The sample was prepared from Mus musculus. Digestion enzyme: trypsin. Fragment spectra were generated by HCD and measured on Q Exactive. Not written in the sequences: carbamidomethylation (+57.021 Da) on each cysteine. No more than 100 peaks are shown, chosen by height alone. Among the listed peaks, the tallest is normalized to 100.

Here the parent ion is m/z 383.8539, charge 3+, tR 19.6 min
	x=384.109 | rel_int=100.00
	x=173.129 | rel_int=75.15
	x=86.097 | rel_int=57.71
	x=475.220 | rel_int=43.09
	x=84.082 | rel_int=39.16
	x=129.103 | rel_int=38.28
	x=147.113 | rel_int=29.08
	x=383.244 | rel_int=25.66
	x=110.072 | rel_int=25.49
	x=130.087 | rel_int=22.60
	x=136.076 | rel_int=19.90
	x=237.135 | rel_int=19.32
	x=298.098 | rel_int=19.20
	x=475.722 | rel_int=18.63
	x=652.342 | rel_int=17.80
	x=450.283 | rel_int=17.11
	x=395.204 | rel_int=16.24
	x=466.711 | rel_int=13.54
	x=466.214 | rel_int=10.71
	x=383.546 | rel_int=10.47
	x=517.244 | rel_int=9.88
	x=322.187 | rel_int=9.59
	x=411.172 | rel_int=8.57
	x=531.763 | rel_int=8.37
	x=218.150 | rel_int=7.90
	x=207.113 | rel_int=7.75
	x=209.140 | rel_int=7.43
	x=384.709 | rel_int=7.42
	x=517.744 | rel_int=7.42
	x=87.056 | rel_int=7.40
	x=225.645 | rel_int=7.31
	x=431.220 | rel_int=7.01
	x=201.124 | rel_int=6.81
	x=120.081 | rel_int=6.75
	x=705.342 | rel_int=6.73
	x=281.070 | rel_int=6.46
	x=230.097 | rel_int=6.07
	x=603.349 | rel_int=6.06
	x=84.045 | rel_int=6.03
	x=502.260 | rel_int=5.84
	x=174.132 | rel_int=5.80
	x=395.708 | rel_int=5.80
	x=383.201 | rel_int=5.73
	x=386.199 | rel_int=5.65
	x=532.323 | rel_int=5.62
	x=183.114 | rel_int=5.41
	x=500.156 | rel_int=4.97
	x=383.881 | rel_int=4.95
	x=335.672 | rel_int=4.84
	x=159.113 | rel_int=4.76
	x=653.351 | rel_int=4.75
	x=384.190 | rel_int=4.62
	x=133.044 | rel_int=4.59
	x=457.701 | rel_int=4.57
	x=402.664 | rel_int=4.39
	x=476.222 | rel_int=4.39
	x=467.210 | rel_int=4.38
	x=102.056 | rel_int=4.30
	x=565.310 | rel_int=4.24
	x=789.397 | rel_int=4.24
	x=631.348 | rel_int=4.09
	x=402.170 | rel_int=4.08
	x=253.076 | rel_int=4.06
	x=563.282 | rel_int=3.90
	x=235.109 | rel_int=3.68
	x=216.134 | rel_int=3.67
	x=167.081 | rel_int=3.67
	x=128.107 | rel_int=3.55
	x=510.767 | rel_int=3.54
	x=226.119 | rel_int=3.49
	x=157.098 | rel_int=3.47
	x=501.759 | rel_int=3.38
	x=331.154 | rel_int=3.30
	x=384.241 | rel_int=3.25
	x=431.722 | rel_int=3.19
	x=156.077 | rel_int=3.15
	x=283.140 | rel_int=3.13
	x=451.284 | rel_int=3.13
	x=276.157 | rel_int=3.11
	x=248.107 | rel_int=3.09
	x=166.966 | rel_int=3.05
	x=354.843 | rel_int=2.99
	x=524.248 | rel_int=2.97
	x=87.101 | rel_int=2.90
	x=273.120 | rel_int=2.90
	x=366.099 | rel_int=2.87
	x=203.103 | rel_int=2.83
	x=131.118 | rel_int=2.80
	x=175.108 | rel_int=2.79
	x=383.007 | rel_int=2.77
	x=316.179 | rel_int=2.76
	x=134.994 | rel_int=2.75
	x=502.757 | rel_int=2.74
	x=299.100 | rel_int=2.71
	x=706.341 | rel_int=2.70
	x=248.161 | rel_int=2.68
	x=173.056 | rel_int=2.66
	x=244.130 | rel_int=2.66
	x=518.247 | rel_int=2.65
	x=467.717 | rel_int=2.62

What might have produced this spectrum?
{"SLCHSDFRK": 0.99}

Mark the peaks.
mz,ion
84.082,imm(K-NH3)
86.097,imm(L/I)
87.101,imm(L/I) iso1
110.072,imm(H)
120.081,imm(F)
129.103,y1-H2O
130.087,y1-NH3
133.044,imm(C(cam))
147.113,y1
173.129,a2
174.132,a2 iso1
183.114,b2-H2O
201.124,b2
225.645,y3^2+
298.098,int. CH
299.100,int. CH iso1
354.843,y8^3+
386.199,y6-H2O^2+
395.204,y6^2+
395.708,y6^2+ iso1
450.283,y3
451.284,y3 iso1
466.214,y7-H2O^2+
466.711,y7-NH3^2+
467.210,y7-NH3^2+ iso1
467.717,y7-NH3^2+ iso2
475.220,y7^2+
475.722,y7^2+ iso1
476.222,y7^2+ iso2
500.156,int. CHSD
531.763,y8^2+
565.310,y4
652.342,y5
653.351,y5 iso1
789.397,y6